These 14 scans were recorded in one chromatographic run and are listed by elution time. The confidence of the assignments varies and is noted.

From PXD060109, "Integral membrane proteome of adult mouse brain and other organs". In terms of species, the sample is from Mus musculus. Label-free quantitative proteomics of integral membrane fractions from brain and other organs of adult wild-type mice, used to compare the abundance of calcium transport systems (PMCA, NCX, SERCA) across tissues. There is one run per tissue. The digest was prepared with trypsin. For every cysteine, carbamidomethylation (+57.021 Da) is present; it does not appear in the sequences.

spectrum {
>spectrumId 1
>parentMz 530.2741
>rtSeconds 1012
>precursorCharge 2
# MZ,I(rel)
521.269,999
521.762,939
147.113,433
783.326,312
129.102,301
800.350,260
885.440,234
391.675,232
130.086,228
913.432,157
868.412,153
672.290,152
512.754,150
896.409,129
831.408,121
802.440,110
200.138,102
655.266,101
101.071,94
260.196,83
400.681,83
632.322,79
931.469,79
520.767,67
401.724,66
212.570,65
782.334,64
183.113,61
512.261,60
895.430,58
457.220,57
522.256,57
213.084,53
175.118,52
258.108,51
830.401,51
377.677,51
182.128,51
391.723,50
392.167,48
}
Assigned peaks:
- 147.11: y1
- 260.20: y2
- 802.44: y6
- 401.72: y6++
- 931.47: y7
- 258.11: b2
- 672.29: b5
- 800.35: b6
- 400.68: b6++
- 913.43: b7
- 457.22: b7++
- 129.10: y1-H2O
- 130.09: y1-NH3
- 655.27: b5-NH3
- 782.33: b6-H2O
- 783.33: b6-NH3
- 391.68: b6-H2O++
- 392.17: b6-NH3++
- 895.43: b7-H2O
- 896.41: b7-NH3
- 101.07: a1
- 885.44: a7
- 521.27: parent-H2O++
- 521.76: parent-NH3++
Proposed sequence: QEEREQIK
Reliability: 99%
Precursor error: -1.9 ppm
Share of listed intensity explained: 81%
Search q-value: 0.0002
Taxon: Mus musculus

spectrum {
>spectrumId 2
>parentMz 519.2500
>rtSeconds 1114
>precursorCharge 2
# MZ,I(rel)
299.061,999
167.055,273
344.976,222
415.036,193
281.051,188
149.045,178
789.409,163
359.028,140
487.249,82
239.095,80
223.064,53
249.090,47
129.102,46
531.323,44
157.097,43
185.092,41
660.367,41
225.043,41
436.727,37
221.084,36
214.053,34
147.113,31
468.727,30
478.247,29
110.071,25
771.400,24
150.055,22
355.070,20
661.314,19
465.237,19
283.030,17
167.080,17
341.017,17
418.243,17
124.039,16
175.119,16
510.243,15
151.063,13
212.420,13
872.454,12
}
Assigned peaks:
- 147.11: y1
- 418.24: y3
- 531.32: y4
- 660.37: y5
- 789.41: y6
- 468.73: y7++
- 249.09: b2
- 129.10: y1-H2O
- 771.40: y6-H2O
- 436.73: y7-CH4SO++
- 185.09: b2-CH4SO
- 487.25: parent-CH4SO++
- 510.24: parent-H2O++
Proposed sequence: TM[+15.9949]EEIRDK
Reliability: 90%
Precursor error: -0.4 ppm
Share of listed intensity explained: 18%
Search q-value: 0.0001
Taxon: Mus musculus

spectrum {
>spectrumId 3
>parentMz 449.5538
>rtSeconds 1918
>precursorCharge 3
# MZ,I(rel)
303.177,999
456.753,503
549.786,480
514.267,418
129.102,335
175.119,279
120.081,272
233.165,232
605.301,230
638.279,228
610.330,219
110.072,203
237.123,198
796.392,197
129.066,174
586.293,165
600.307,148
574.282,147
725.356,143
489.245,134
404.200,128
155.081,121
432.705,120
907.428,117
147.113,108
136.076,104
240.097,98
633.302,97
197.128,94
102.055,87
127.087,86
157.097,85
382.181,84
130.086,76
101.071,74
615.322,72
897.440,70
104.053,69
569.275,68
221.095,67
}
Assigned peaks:
- 175.12: y1
- 303.18: y2
- 489.25: y4
- 586.29: y5
- 456.75: y8++
- 514.27: y9++
- 549.79: y10++
- 600.31: y11++
- 221.10: a2
- 101.07: imm Q
- 104.05: imm M
Proposed sequence: M[+15.9949]TADGRLPADQR
Reliability: 99%
Precursor error: -0.9 ppm
Share of listed intensity explained: 44%
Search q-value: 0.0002
Taxon: Mus musculus

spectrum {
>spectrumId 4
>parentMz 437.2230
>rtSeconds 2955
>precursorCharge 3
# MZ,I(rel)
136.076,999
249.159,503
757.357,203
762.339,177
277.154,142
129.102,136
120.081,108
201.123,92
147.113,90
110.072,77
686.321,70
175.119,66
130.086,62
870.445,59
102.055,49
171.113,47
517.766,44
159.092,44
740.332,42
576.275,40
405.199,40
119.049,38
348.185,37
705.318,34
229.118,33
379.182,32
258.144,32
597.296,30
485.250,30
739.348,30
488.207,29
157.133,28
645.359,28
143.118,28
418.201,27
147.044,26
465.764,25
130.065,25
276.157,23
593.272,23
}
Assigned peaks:
- 147.11: y1
- 348.19: y3
- 485.25: y4
- 686.32: y6
- 757.36: y7
- 379.18: y7++
- 870.45: y8
- 277.15: b2
- 129.10: y1-H2O
- 130.09: y1-NH3
- 739.35: y7-H2O
- 740.33: y7-NH3
- 249.16: a2
- 110.07: imm H
- 136.08: imm Y
Proposed sequence: YLYLASNHSNK
Reliability: 99%
Precursor error: +0.7 ppm
Share of listed intensity explained: 69%
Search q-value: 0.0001
Taxon: Mus musculus

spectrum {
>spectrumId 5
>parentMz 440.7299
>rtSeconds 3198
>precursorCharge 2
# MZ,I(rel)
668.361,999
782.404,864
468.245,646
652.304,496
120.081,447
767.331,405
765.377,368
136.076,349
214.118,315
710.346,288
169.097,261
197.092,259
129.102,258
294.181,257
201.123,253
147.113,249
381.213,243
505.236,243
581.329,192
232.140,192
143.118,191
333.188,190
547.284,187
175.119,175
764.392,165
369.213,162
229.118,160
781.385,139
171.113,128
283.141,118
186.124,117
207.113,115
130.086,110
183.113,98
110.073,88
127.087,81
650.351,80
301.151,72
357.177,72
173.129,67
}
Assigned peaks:
- 175.12: y1
- 232.14: y2
- 547.28: y5
- 710.35: y6
- 781.39: y7
- 171.11: b2
- 143.12: a2
- 136.08: imm Y
Proposed sequence: VAYSLDGR
Reliability: 99%
Precursor error: +0.2 ppm
Share of listed intensity explained: 16%
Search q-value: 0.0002
Probable second peptide in the scan: VNSLSSFK, charge 2, m/z 441.24; its peaks: y1 147.11, b2 214.12, y2 294.18, b3 301.15, y3 381.21, y4 468.25, y5 581.33, y6 668.36, y7 782.40

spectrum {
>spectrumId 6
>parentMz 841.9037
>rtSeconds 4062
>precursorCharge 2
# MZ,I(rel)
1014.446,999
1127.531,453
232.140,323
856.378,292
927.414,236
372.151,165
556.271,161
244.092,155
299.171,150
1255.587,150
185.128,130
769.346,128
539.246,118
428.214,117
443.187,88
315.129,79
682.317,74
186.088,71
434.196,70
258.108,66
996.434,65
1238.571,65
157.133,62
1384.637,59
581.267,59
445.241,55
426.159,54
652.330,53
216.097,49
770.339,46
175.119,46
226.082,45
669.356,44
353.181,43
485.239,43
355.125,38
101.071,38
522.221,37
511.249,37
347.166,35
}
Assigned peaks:
- 175.12: y1
- 232.14: y2
- 347.17: y3
- 434.20: y4
- 581.27: y5
- 682.32: y6
- 769.35: y7
- 856.38: y8
- 927.41: y9
- 1014.45: y10
- 1127.53: y11
- 1255.59: y12
- 1384.64: y13
- 185.13: b2
- 299.17: b3
- 428.21: b4
- 556.27: b5
- 669.36: b6
- 996.43: y10-H2O
- 1238.57: y12-NH3
- 539.25: b5-NH3
- 652.33: b6-NH3
- 157.13: a2
- 186.09: int(AN)
- 216.10: int(NE-CO)
- 226.08: int(NE-H2O)
- 244.09: int(NE)
- 258.11: int(EQ)
- 315.13: int(ANE)
- 372.15: int(NEQ)
- 443.19: int(ANEQ)
- 101.07: imm Q
Proposed sequence: IANEQISASSTFSDGR
Reliability: 99%
Precursor error: +1.3 ppm
Share of listed intensity explained: 93%
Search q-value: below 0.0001
Taxon: Mus musculus

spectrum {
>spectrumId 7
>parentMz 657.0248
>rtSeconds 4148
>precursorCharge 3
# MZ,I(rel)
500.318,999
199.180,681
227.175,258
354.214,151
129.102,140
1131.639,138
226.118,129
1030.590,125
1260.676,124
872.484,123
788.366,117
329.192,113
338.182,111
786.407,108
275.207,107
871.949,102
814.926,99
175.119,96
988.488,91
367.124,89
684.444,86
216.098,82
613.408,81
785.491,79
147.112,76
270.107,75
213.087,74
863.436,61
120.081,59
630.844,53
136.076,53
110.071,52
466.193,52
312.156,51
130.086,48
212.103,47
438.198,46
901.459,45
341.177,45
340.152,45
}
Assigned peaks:
- 147.11: y1
- 275.21: y2
- 500.32: y4
- 613.41: y5
- 684.44: y6
- 785.49: y7
- 1030.59: y10
- 1131.64: y11
- 1260.68: y12
- 630.84: y12++
- 786.41: y15++
- 814.93: y16++
- 871.95: y17++
- 227.18: b2
- 129.10: y1-H2O
- 130.09: y1-NH3
- 863.44: y17-NH3++
- 199.18: a2
- 213.09: int(PD)
- 226.12: int(PQ)
- 270.11: int(GPD)
- 312.16: int(PDV)
- 354.21: int(PQK)
Proposed sequence: LLNGPDVETGTSTAIPQKK
Reliability: 99%
Precursor error: -0.1 ppm
Share of listed intensity explained: 75%
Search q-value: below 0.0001
Taxon: Mus musculus

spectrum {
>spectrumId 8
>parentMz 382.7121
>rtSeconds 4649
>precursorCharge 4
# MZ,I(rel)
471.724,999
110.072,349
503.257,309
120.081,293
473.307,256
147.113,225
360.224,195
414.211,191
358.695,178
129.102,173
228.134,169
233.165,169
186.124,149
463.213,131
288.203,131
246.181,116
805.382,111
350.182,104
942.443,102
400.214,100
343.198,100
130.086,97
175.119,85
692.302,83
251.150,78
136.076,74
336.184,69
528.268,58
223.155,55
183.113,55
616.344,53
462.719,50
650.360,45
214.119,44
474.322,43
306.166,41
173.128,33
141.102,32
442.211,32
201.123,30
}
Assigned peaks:
- 147.11: y1
- 246.18: y2
- 360.22: y3
- 473.31: y4
- 251.15: b2
- 350.18: b5++
- 414.21: b6++
- 942.44: b7
- 471.72: b7++
- 528.27: b8++
- 129.10: y1-H2O
- 130.09: y1-NH3
- 343.20: y3-NH3
- 462.72: b7-H2O++
- 463.21: b7-NH3++
- 223.16: a2
- 186.12: int(NV-CO)
- 214.12: int(NV)
- 228.13: int(LN)
- 110.07: imm H
- 136.08: imm Y
Proposed sequence: HLREYQDLLNVK
Reliability: 99%
Precursor error: -0.8 ppm
Share of listed intensity explained: 66%
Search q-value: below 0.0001

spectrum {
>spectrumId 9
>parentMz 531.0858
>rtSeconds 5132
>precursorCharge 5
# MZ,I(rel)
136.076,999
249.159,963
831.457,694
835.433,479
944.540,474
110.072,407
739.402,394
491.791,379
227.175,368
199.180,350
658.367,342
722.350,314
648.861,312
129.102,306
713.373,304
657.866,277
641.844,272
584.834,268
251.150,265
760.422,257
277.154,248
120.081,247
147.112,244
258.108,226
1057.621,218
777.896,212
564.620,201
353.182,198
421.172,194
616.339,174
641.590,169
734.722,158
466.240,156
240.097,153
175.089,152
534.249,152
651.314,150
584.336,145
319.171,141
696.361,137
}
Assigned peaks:
- 491.79: y8++
- 713.37: y13++
- 564.62: y15+++
- 734.72: y20+++
- 777.90: b15++
- 110.07: imm H
Proposed sequence: AQLHVQGLLHESGPSDDRIVVPQR
Reliability: 60%

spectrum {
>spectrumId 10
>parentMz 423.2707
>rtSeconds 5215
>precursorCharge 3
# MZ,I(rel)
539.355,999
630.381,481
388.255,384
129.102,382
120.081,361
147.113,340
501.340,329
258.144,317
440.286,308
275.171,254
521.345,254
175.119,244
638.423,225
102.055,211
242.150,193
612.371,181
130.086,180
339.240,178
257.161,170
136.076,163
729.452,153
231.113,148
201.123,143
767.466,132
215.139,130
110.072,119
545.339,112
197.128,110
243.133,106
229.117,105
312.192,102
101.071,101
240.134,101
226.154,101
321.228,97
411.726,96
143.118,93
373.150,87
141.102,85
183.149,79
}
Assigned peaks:
- 147.11: y1
- 275.17: y2
- 388.26: y3
- 501.34: y4
- 630.38: y5
- 729.45: y6
- 226.15: b2
- 339.24: b3
- 440.29: b4
- 539.36: b5
- 638.42: b6
- 767.47: b7
- 129.10: y1-H2O
- 130.09: y1-NH3
- 257.16: y2-H2O
- 258.14: y2-NH3
- 612.37: y5-H2O
- 321.23: b3-H2O
- 521.35: b5-H2O
- 197.13: int(IT-H2O)
- 201.12: int(TV)
- 215.14: int(IT)
- 229.12: int(VE)
- 242.15: int(LQ)
- 243.13: int(EI)
- 312.19: int(PIT)
- 101.07: imm Q
- 102.06: imm E
Proposed sequence: KPITVVEILQK
Reliability: 99%
Precursor error: -0.7 ppm
Share of listed intensity explained: 80%
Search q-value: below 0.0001
Taxon: Mus musculus

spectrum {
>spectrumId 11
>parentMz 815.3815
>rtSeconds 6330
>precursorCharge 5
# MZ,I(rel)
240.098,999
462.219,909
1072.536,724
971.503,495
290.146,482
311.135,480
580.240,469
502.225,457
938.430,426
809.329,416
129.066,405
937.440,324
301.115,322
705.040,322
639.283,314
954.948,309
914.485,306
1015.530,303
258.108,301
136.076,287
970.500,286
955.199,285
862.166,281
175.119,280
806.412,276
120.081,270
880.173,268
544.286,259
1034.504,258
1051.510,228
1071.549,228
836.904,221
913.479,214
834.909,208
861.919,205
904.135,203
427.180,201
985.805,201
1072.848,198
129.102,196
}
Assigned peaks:
- 175.12: y1
- 290.15: y2
- 502.23: y4
- 639.28: y5
- 938.43: y8
- 1051.51: y9
- 705.04: y18+++
- 258.11: b2
- 240.10: b2-H2O
- 311.14: b3-H2O
- 301.12: int(AGGD)
- 120.08: imm F
- 136.08: imm Y
Proposed sequence: EQAGGDATENFEDVGHSTDARELSKTYIIGELHPDDR
Reliability: 60%

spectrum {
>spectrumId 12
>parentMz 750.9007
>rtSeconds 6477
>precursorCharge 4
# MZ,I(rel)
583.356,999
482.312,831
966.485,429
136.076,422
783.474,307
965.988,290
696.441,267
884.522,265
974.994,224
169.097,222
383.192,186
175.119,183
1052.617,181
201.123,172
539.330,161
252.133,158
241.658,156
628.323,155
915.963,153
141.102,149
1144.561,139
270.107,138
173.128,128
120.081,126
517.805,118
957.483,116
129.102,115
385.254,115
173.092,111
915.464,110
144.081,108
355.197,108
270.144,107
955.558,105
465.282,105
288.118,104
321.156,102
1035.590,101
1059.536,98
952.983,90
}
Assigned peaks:
- 175.12: y1
- 385.25: y3
- 482.31: y4
- 241.66: y4++
- 583.36: y5
- 696.44: y6
- 783.47: y7
- 884.52: y8
- 955.56: y9
- 1052.62: y10
- 288.12: b3
- 1035.59: b10
- 974.99: b19++
- 465.28: y4-NH3
- 517.81: y10-H2O++
- 270.11: b3-H2O
- 383.19: b4-H2O
- 915.46: b18-H2O++
- 965.99: b19-H2O++
- 173.09: a2
- 141.10: int(PA-CO)
- 169.10: int(PA)
- 173.13: int(SI-CO)
- 201.12: int(SI)
- 252.13: int(TPA-H2O)
- 270.14: int(TPA)
- 136.08: imm Y
- 915.96: b18-H2O++ iso1
- 966.49: b19-H2O++ iso1
Proposed sequence: EASIVVSVLHSPHSGPSYTPATSITPPIR
Reliability: 90%
Precursor error: +0.7 ppm
Share of listed intensity explained: 84%
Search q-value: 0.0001
Taxon: Mus musculus

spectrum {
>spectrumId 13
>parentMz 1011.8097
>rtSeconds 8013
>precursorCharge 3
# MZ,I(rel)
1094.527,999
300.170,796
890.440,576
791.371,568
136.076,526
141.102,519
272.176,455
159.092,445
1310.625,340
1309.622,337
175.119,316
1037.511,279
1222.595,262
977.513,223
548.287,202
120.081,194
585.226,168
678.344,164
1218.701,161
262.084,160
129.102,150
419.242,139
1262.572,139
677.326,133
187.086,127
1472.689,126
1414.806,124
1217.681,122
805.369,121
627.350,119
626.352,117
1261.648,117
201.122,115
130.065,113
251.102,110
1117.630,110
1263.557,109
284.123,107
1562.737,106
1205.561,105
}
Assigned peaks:
- 175.12: y1
- 419.24: y3
- 548.29: y4
- 677.33: y5
- 791.37: y6
- 890.44: y7
- 1037.51: y8
- 1094.53: y9
- 1222.60: y10
- 1309.62: y11
- 1472.69: y12
- 300.17: b2
- 977.51: b8
- 1205.56: y10-NH3
- 272.18: a2
- 201.12: int(TV)
- 251.10: int(YS)
- 284.12: int(APD)
- 120.08: imm F
- 136.08: imm Y
- 159.09: imm W
- 1310.63: y11 iso1
Proposed sequence: LWYTVDKAPDAWDYSQGFVNEEMIR
Reliability: 99%
Precursor error: +1.9 ppm
Share of listed intensity explained: 73%
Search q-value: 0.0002
Taxon: Mus musculus

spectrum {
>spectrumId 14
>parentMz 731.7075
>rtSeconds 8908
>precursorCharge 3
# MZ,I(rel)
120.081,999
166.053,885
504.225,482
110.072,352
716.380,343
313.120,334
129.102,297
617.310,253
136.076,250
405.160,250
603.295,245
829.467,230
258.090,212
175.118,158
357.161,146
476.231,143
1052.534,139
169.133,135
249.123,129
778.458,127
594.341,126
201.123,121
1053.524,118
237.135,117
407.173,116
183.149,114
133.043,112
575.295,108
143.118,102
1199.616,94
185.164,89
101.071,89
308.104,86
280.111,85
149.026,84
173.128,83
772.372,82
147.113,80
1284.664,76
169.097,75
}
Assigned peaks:
- 166.05: y1
- 313.12: y2
- 357.16: b3
- 504.23: b4
- 603.30: b5
- 716.38: b6
- 829.47: b7
- 249.12: y2-CH4SO
- 169.13: a2
- 476.23: a4
- 258.09: int(PC)
- 280.11: int(CF-CO)
- 308.10: int(CF)
- 405.16: int(PCF)
- 407.17: int(CFV)
- 594.34: int(PLVFH)
- 617.31: int(PCFVI)
- 110.07: imm H
- 120.08: imm F
- 133.04: imm C(cam)
Proposed sequence: VPCFVIIPLVFHALCNFM[+15.9949]
Reliability: 90%
Precursor error: +1.0 ppm
Share of listed intensity explained: 70%
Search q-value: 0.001
Taxon: Mus musculus